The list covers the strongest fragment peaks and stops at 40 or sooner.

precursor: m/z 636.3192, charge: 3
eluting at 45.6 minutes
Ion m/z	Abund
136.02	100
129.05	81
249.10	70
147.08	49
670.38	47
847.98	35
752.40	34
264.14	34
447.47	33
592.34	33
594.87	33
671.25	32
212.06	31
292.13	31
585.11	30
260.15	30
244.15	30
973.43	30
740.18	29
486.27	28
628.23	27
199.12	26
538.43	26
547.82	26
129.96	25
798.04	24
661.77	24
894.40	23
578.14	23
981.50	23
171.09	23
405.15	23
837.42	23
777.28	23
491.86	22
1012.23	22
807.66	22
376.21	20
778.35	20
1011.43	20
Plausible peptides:
- LYQYPNFSGPHSALANK [high]
Molecular formula: C88H127N23O25; Bonds covered: 7 of 16; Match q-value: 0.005; Protein: Eukaryotic translation initiation factor 2A (eif2a.L, A0A1L8GAF3); Species: Xenopus laevis; Measured neutral mass: 1905.936 Da; Order taken from the database: L1-Q3, P5-F7, H11-N16
Fragment matches: y1-H2O 129.05 | Imm-Y 136.02 | y1 147.08 | a2 249.10 | b3 405.15 | y13³⁺ or y9²⁺ 447.47 | y13²⁺ 670.38 | y7 740.18 | y8 837.42 | y9 894.40 | y10 981.50

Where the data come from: Organism(s): Xenopus laevis. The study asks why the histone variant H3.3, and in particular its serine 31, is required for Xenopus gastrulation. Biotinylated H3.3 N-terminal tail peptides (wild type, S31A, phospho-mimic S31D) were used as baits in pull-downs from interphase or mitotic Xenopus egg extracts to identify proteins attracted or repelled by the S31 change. Proteolysis was carried out with trypsin. The measurements used Orbitrap Fusion as the mass spectrometer and HCD for fragmentation. The fragment scans are low resolution (about ±0.5 m/z).